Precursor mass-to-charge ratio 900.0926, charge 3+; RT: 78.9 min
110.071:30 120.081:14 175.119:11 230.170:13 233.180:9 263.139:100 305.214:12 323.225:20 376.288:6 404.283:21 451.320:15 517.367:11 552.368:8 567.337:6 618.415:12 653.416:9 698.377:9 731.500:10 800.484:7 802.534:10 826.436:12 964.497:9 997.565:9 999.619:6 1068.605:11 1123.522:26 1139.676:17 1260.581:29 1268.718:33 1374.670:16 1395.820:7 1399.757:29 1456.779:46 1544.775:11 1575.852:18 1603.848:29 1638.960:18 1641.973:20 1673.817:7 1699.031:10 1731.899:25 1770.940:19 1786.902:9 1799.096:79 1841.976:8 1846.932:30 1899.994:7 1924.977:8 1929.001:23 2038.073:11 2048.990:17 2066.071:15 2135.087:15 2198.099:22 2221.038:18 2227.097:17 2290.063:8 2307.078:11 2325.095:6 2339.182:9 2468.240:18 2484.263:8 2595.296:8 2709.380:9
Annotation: 263.139 (y2); 1139.676 (b4); 1268.718 (b5); 1399.757 (b6); 1456.779 (b7); 1603.848 (b8); 1731.899 (b9); 1846.932 (b10); 2048.990 (b12); 2221.038 (b14); 2290.063 (b15-H2O); 1575.852 (a8); 120.081 (F immonium); 305.214 (tag ion)
Sequence: [TMTpro]-C[Carbamidomethyl]K[TMTpro]LEEMGFQDSDGDSQPF - almost certain
Modified residues: a TMTpro tag on the N-terminus, carbamidomethylation on C1 and a TMTpro tag on K2
Molecular formula: C103[13C]14H178N24[15N]4O40S2
Theoretical neutral mass: 2697.2548 Da
Share of listed intensity explained: 36%
Source protein: Septin-8 (Septin8, B0BNF1)
Protein's organism: Rattus norvegicus
Measured neutral mass: 2697.256 Da
Peptide ends: one end was not made by the enzyme

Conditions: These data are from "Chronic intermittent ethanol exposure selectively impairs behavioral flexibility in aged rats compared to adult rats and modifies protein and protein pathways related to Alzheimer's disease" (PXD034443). Species: Rattus norvegicus. Recorded for this sample: material: hippocampus; time: aged (70 weeks old at start); tmt mix: ethanol gavage and water gavage rats; fraction: 20. Digestion protease: trypsin. The instrument was Q Exactive HF.